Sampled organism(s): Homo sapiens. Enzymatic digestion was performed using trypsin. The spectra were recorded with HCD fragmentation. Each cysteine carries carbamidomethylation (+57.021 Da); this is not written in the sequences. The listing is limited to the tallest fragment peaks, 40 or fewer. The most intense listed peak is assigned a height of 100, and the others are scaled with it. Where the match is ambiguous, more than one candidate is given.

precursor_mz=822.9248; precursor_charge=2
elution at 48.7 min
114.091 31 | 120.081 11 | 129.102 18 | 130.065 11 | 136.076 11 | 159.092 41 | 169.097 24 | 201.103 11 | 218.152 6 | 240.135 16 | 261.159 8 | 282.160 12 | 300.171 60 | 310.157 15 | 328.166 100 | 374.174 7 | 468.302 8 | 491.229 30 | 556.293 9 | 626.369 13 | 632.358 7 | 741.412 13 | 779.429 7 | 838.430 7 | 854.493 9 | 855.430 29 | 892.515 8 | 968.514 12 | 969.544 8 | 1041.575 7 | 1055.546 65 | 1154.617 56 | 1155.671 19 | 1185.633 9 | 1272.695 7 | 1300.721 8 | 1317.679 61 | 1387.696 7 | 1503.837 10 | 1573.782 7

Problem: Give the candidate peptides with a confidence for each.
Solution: (+42.01)-VWYVSNIDGTHIAK, probability 98%

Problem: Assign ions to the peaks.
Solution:
114.091 a1
129.102 y1-H2O
136.076 imm Y
159.092 imm W
218.152 y2
300.171 a2
310.157 b2-H2O
328.166 b2
491.229 b3
626.369 y6
968.514 y9
1055.546 y10
1154.617 y11
1317.679 y12

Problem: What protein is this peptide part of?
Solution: Glucose-6-phosphate isomerase (GPI, P06744), residues 181 to 194.

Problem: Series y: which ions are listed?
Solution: y2, y6, y9, y10, y11 and y12.